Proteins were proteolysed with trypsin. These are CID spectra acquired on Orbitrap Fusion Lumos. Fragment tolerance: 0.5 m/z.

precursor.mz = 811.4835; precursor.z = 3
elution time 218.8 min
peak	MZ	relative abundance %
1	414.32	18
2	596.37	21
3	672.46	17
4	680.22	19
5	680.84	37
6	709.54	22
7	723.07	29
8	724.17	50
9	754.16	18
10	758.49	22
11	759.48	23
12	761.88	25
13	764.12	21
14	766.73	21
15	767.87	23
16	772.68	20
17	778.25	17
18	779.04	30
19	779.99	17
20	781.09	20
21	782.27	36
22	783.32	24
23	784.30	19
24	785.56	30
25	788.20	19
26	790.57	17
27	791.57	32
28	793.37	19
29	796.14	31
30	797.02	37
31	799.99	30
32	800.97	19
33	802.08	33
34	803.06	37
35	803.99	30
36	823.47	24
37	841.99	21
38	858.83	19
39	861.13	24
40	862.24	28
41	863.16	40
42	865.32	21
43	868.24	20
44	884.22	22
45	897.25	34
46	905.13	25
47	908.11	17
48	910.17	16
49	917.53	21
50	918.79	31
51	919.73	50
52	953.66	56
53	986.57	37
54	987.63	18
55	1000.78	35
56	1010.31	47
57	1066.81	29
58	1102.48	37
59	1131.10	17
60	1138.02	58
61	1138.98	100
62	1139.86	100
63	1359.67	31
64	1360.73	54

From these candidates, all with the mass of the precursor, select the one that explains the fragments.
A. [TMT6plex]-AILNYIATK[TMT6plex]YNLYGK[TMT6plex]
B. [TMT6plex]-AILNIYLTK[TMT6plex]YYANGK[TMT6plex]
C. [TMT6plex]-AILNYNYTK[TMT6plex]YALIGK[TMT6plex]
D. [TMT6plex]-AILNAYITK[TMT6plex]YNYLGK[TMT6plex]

Choice A, [TMT6plex]-AILNYIATK[TMT6plex]YNLYGK[TMT6plex]. In terms of matched b and y ions, the counts are 17 for A, 10 for B, 7 for C and 14 for D.

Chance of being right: 99%
Ions assigned:
m/z 953.66: y12 2+
m/z 724.17: b9 2+
m/z 1010.31: y13 2+
m/z 986.57: y6
m/z 1000.78: b13 2+
m/z 1066.81: y14 2+
m/z 723.07: y8 2+
m/z 823.47: y5
m/z 709.54: y4
m/z 758.49: y9 2+
m/z 917.53: b6
m/z 596.37: y3
m/z 987.63: y6 isotope
m/z 414.32: b2
m/z 672.46: y7 2+
m/z 910.17: b12-H2O 2+